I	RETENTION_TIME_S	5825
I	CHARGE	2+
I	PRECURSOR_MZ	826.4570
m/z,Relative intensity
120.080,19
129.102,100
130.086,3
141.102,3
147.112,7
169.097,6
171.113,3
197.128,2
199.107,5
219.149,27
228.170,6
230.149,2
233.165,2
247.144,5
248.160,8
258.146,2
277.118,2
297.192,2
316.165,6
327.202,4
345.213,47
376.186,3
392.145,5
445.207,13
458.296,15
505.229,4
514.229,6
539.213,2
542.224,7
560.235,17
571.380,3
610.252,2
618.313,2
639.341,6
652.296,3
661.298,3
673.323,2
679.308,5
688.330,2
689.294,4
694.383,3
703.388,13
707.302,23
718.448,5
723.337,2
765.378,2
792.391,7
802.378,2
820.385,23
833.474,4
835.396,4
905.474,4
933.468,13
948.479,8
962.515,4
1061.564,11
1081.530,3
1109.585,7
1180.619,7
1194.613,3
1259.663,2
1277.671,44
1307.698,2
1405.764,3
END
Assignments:
y(1) +K 147.11
y(2) +T 248.16
y(3) +P 345.21
y(4) +L 458.30
y(5) +I 571.38
y(6) +F 718.45
y(7) +D 833.47
y(8) +E 962.52
y(9) +F 1109.59
y(10) +A 1180.62
y(11) +P 1277.67
y(11)++ 639.34
y(12) +K 1405.76
y(12)++ 703.39
b(2) +FV 247.14
b(9) 1081.53
b(10) +I 1194.61
b(11) +L 1307.70
y(1)-H2O 129.10
y(1)-NH3 130.09
y(2)-H2O 230.15
y(3)-H2O 327.20
y(11)-H2O 1259.66
y(12)-H2O++ 694.38
a(2) 219.15
PA-CO internal 141.10
PA internal 169.10
PT-CO internal 171.11
PT internal 199.11
VK internal 228.17
FE internal 277.12
KPA internal 297.19
PAF internal 316.17
DFI internal 376.19
FED internal 392.15
PAFE internal 445.21
EDFI internal 505.23
FEDF internal 539.21
PAFED internal 560.24
PAFEDF internal 707.30
Imm-F 120.08
Peptide candidates:
* FVKPAFEDFILPTK	0.99
Mods: none
Share of listed intensity explained: 79%

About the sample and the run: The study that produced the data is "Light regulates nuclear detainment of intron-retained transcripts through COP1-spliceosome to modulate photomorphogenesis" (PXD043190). Origin (species): Arabidopsis thaliana. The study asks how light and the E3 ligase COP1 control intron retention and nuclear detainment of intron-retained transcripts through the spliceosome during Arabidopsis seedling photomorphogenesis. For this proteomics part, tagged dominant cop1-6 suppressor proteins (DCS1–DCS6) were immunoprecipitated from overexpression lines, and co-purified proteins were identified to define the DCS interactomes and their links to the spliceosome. The sample: genotype: DCS3 overexpression (HA tag); treatment: immunoprecipitation bait DCS3 (HA tag). Digestion: trypsin. Mass spectrometer Orbitrap Fusion, fragmentation HCD.